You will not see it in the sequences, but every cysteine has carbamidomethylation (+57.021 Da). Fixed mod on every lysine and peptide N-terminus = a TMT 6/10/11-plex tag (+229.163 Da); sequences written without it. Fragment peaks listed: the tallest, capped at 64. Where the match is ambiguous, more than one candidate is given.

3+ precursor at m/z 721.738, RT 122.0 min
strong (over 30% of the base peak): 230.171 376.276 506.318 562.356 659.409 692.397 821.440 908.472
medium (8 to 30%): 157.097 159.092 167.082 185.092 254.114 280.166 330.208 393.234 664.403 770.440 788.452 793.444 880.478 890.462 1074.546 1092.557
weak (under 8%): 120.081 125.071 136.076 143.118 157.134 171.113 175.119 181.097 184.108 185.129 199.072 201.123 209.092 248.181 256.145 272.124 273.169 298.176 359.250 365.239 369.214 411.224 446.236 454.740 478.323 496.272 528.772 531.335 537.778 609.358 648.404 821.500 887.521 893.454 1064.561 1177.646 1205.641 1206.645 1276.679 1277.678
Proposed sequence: YLWESPSLAVEPWK
ID confidence: 99%
Mods: only the fixed ones
Explained intensity: 92%
Cleavages seen: 12 of 13
From protein: Elongator complex protein 1 (Elp1, Q7TT37)
Location: 582-595
Protein's organism: Mus musculus
Measured neutral mass: 2162.192 Da
Marked peaks: immonium Y (136.076), internal-AV-CO (143.118), internal-SP-CO (157.097), internal-LA-CO (157.134), immonium W (159.092), internal-SP-H2O (167.082), internal-AV (171.113), internal-SP (185.092), internal-LA (185.129), internal-SL (201.123), intact tag (230.171), internal-SPS-H2O (254.114), internal-SPS (272.124), y2-NH3²⁺ (273.169), internal-PSL-H2O (280.166), internal-PSL (298.176), y3²⁺ (330.208), y1-NH3 (359.250), a1 (365.239), internal-PSLA (369.214), y1 (376.276), b1 (393.234), a2 (478.323), b2 (506.318), y2 (562.356), y3 (659.409), a3 (664.403), b3 (692.397), y4-H2O (770.440), y4 (788.452), a4 (793.444), b4 (821.440), a5 (880.478), y5 (887.521), b5-H2O (890.462), b5 (908.472), a7 (1064.561), b7-H2O (1074.546), b7 (1092.557), a8 (1177.646), b8 (1205.641), b8+i (1206.645), b9 (1276.679), b9+i (1277.678)

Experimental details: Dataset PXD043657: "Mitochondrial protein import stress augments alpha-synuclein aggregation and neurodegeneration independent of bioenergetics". Sample species: Mus musculus. Sample conditions: material: spinal cord, Triton X-100 insoluble fraction; extract: 0.5% Triton X-100 insoluble fraction. Digestion: trypsin. The instrument used was Orbitrap Fusion Lumos.